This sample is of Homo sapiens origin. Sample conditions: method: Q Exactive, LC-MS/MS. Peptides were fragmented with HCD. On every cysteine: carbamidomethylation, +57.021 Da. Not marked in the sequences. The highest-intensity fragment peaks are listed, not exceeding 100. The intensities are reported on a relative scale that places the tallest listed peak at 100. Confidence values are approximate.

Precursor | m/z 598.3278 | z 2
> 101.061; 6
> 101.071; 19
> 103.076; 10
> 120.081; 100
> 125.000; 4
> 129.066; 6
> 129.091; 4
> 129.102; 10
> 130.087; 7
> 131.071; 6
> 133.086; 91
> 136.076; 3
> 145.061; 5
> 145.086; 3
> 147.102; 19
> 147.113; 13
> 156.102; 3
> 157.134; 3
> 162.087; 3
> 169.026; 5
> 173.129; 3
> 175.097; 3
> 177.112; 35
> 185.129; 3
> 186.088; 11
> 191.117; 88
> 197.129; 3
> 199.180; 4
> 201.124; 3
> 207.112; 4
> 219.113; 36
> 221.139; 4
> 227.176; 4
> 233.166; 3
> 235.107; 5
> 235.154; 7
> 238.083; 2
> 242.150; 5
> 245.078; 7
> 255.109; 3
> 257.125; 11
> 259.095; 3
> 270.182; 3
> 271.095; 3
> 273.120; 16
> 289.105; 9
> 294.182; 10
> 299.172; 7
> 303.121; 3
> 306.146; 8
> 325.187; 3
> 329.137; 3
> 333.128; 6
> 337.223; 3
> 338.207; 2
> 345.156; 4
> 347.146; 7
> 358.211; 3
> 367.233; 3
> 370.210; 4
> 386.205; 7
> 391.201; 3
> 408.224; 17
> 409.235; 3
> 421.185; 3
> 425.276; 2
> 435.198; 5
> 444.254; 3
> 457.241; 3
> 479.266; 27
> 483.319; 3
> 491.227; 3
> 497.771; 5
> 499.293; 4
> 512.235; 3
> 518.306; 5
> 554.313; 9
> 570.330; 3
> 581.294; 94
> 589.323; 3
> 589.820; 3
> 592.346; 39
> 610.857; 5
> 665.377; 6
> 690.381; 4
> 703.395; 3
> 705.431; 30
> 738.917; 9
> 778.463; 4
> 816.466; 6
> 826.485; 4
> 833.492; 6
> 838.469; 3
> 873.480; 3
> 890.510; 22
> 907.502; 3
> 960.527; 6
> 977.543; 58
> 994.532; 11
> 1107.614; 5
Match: AFSGQILANFK [confident]
Explained intensity: 54%
Source protein: Trifunctional enzyme subunit beta, mitochondrial (HADHB, P55084)
Neutral mass: 1194.641 Da
Assigned peaks: 101.071 = imm. Q; 120.081 = imm. F; 129.102 = y1-H2O; 130.087 = y1-NH3; 145.061 = internal-SG; 147.113 = y1; 157.134 = internal-LA-CO; 185.129 = internal-LA; 186.088 = internal-GQ; 191.117 = a2; 199.180 = internal-IL-CO; 207.112 = internal-FS-CO; 219.113 = b2; 227.176 = internal-IL; 235.107 = internal-FS; 242.150 = internal-QI; 255.109 = internal-SGQ-H2O; 273.120 = internal-SGQ; 294.182 = y2; 299.172 = internal-GQI; 306.146 = b3; 345.156 = b4-H2O; 386.205 = internal-SGQI; 391.201 = y3-NH3; 408.224 = y3; 479.266 = y4; 491.227 = b5; 589.323 = parent-H2O++; 589.820 = parent-NH3++; 592.346 = y5; 705.431 = y6; 816.466 = y7-NH3; 833.492 = y7; 873.480 = y8-NH3; 890.510 = y8; 977.543 = y9